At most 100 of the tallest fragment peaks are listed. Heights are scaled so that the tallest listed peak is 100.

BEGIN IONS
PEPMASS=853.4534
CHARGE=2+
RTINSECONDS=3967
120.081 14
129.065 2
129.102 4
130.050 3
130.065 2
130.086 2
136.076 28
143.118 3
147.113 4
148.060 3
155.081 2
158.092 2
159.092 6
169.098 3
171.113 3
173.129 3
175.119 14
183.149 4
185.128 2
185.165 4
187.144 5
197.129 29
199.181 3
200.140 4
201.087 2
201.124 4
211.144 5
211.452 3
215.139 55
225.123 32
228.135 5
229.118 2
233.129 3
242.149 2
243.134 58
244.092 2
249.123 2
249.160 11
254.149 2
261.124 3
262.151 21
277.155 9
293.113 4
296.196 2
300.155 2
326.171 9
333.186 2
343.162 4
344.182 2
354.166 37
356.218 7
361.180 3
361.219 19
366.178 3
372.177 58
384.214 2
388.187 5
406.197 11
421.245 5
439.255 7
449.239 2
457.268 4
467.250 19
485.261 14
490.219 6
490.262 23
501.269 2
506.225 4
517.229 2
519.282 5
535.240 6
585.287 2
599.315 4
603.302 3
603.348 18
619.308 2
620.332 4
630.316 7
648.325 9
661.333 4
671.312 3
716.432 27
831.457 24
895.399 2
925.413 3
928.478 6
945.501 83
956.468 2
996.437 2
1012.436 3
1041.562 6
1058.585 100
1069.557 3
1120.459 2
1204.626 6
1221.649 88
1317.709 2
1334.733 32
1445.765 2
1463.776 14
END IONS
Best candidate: ELELYLNDLLEVSR (0.99)
Formula: C76H124N18O26 | Share of listed intensity explained: 80% | Bonds covered: 12 of 13 | Species: Cupriavidus necator | Residues whose order the peaks leave open: E1-L2
Peak labels: 136.076 (imm. Y), 158.092 (y_1-NH3), 175.119 (y_1), 200.140 (int(LN-CO)), 201.124 (int(DL-CO)), 215.139 (a_2), 225.123 (b_2-H2O), 228.135 (int(LN)), 229.118 (int(DL)), 243.134 (b_2), 249.160 (int(LY-CO)), 262.151 (y_2), 277.155 (int(LY)), 343.162 (int(LND)), 344.182 (a_3), 354.166 (b_3-H2O), 356.218 (int(LEL)), 361.219 (y_3), 372.177 (b_3), 388.187 (int(ELY-H2O)), 406.197 (int(ELY)), 457.268 (a_4), 467.250 (b_4-H2O), 485.261 (b_4), 490.262 (y_4), 506.225 (int(YLND)), 519.282 (int(LELY)), 603.348 (y_5), 620.332 (a_5), 630.316 (b_5-H2O), 648.325 (b_5), 716.432 (y_6), 831.457 (y_7), 928.478 (y_8-NH3), 945.501 (y_8), 1041.562 (y_9-NH3), 1058.585 (y_9), 1204.626 (y_10-NH3), 1221.649 (y_10), 1317.709 (y_11-NH3), 1334.733 (y_11), 1445.765 (y_12-H2O), 1463.776 (y_12)

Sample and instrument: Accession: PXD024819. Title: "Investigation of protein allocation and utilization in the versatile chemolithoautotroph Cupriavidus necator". Sample: Cupriavidus necator H16. Digestion was done with trypsin. MS2 spectra: HCD, acquired on Q Exactive HF.